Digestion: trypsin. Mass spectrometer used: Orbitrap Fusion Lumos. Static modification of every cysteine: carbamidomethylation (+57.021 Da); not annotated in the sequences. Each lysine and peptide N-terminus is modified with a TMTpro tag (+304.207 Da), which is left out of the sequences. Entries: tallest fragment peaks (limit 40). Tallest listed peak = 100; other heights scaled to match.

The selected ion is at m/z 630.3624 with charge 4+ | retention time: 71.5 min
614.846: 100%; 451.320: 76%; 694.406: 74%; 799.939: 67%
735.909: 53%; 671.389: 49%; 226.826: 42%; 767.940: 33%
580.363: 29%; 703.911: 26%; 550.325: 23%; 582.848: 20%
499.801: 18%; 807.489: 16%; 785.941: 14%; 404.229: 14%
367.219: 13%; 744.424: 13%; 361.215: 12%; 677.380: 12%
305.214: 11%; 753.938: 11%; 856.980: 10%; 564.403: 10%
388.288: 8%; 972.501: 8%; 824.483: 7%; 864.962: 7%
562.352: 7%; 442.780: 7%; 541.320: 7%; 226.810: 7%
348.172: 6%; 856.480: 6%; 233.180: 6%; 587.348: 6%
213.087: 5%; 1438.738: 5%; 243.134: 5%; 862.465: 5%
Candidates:
1. M(ox)KNTELEQLINEK | 0.99
Formula: C91[13C]21H191N21[15N]6O34S
Precursor error: -3.5 ppm
Explained intensity: 67%
Residues the ladder does not order: M1-K2
Ions assigned:
ion	m/z
b5^2	614.846
y1	451.320
y3	694.406
b8^2	799.939
b7^2	735.909
b6^2	671.389
y2	580.363
b4^2	550.325
b3^2	499.801
y4	807.489
y3-NH3	677.380
intact tag	305.214
b9^2+i	856.980
y2-H2O	562.352
b2^2	442.780
b4-H2O^2	541.320
b9^2	856.480
internal-EL	243.134